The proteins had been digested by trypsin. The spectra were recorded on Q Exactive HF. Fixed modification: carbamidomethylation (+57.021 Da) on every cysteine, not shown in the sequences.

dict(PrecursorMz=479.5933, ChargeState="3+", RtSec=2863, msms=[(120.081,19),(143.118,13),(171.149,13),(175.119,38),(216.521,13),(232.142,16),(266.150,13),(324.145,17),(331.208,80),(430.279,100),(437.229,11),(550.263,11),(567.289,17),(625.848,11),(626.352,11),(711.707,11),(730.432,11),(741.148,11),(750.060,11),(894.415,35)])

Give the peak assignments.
{"430.28": "y4", "331.21": "y3", "175.12": "y1", "894.42": "b8", "324.15": "b2", "232.14": "y2", "626.35": "y12²⁺ 13C", "437.23": "b3", "625.85": "y12²⁺"}

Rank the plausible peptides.
WHIVDADGLVVGR
Chance of being right: 99%

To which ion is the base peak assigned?
The ion y4 gives the peak at m/z 430.279; it corresponds to the last 4 residues (VVGR), charge 1+.

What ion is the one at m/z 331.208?
For m/z 331.208, the assignment is y3: the last 3 residues (VGR), charge 1+.